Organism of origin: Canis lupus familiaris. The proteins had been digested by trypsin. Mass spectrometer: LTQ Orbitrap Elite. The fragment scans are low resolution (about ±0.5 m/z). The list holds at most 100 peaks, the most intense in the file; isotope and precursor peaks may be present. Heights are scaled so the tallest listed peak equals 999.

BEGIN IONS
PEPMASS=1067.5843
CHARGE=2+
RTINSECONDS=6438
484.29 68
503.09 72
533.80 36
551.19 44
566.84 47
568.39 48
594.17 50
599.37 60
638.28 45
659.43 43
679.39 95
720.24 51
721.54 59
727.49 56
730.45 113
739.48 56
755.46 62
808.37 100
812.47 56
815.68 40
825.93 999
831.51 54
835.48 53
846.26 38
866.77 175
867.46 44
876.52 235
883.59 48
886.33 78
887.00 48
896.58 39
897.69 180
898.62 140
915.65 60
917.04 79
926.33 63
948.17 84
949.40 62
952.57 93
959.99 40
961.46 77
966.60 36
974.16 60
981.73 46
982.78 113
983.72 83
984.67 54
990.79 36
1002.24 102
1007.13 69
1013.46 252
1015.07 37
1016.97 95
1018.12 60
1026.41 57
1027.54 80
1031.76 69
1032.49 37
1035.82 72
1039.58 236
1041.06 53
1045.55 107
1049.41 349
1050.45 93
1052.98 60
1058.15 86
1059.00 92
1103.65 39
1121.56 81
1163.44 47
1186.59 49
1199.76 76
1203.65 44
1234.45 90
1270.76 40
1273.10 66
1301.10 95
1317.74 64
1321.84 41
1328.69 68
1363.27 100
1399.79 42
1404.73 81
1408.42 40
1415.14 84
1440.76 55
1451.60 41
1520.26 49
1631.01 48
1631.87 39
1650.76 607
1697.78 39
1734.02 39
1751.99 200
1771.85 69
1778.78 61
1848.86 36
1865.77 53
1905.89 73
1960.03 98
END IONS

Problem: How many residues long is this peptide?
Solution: It has 19 residues.

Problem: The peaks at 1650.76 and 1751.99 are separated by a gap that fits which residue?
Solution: Gap 101.23: threonine (T), residue mass 101.05.

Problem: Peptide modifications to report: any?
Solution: Yes, the peptide has carbamidomethylation on the N-terminus.

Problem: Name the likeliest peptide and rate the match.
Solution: (cam)-ILVTPPQEDAPSVNITNIR
Estimated confidence: high

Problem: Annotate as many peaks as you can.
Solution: y15++ = 825.93; y15 = 1650.76; y9 = 1013.46; y16++ = 876.52; y16 = 1751.99; y18++ = 982.78; y6 = 730.45; b18 = 1960.03; b13 = 1404.73; b10 = 1121.56; y4 = 503.09; b4 = 484.29; y12 = 1328.69; y5-NH3 = 599.37; y7-NH3 = 812.47; b10-H2O = 1103.65; b9-H2O = 1032.49

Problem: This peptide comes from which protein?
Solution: transketolase (TKT, A0A8P0P403), residues 360 to 378.

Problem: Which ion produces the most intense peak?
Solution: The annotation at m/z 825.93 is y15++, which stands for the last 15 residues (PPQEDAPSVNITNIR), charge 2+.

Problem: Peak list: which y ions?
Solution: y4, y6, y9, y12, y15, y16 and y18.